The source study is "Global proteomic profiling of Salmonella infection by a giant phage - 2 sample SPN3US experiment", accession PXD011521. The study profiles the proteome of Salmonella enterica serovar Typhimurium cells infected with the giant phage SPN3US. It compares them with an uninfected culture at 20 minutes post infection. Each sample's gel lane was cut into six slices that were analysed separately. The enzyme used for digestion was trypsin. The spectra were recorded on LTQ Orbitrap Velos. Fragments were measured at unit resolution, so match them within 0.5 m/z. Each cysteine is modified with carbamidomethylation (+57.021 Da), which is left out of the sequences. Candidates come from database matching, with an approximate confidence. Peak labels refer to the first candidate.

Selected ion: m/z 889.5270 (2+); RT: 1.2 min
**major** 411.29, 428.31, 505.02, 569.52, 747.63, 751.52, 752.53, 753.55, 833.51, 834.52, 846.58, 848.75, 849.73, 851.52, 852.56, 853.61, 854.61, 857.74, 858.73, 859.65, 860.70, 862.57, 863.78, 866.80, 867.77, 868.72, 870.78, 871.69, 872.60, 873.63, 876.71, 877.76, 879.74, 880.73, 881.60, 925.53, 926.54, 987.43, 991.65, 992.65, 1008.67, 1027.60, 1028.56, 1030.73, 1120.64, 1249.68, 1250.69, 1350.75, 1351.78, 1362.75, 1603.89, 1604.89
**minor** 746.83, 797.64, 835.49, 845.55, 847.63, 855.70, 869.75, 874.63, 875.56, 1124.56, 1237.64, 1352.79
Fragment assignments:
428.31: y4
751.52: y7 +PLL
1008.67: y9 +TR
505.02: y9²⁺
569.52: y10²⁺ +E
797.64: y14²⁺
871.69: b8
1027.60: b9 +R
1124.56: b10 +P
1237.64: b11 +L
1350.75: b12 +L
1603.89: b15 +PGV
411.29: y4-NH3
991.65: y9-NH3
1120.64: y10-NH3
1249.68: y11-NH3
880.73: parent-H2O²⁺
752.53: y7 M+1
992.65: y9-NH3 M+1
1028.56: b9 M+1
1250.69: y11-NH3 M+1
1351.78: b12 M+1
1604.89: b15 M+1
Putative peptide: AITLIEETRPLLPGVR
Confidence: 0.99
Modified residues: none; Precursor mass error: -3.8 ppm; Share of listed intensity explained: 48%; Bonds covered: 9 of 15; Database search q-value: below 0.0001; Precursor neutral mass: 1777.039 Da; Residues the ladder does not order: A1-I2, T3-E6, P13-V15